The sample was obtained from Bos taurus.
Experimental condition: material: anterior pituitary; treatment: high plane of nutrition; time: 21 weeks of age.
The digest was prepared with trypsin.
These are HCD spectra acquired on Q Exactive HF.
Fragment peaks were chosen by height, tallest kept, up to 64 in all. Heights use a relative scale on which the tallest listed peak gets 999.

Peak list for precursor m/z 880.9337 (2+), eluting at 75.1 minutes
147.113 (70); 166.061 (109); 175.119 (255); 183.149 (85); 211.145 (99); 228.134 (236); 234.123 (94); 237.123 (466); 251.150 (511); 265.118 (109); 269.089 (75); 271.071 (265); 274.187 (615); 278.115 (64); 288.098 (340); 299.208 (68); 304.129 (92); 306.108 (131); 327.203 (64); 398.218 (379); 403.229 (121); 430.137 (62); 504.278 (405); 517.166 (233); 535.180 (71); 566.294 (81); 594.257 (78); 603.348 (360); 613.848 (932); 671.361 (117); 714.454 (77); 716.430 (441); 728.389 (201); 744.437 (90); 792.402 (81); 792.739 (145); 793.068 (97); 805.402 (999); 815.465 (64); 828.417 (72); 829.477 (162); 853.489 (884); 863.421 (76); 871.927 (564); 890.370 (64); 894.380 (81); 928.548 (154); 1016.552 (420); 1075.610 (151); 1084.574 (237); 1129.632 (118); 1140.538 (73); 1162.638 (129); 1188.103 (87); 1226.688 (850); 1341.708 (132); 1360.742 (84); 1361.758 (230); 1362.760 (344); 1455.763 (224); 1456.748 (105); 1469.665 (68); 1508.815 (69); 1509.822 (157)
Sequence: SW[Dioxidation]NDPLYHLVTEVR (prob. 0.90)
Mods: dioxidation on W2
Monoisotopic mass: 1759.8529 Da
Share of listed intensity explained: 59%
Residues whose order the peaks leave open: S1-W2
Assignments: y1 175.119, internal PL-CO 183.149, internal PL 211.145, internal HL 251.150, y2 274.187, a2 278.115, b2-H2O 288.098, b2 306.108, y3 403.229, y4 504.278, b4-H2O 517.166, b4 535.180, y5 603.348, y10++ 613.848, y11++ 671.361, y6 716.430, y12++ 728.389, y13-H2O++ 828.417, y7 853.489, parent-H2O++ 871.927, b7-H2O 890.370, y8 1016.552, y9 1129.632, y10 1226.688, y11 1341.708, y12 1455.763, b12-H2O 1469.665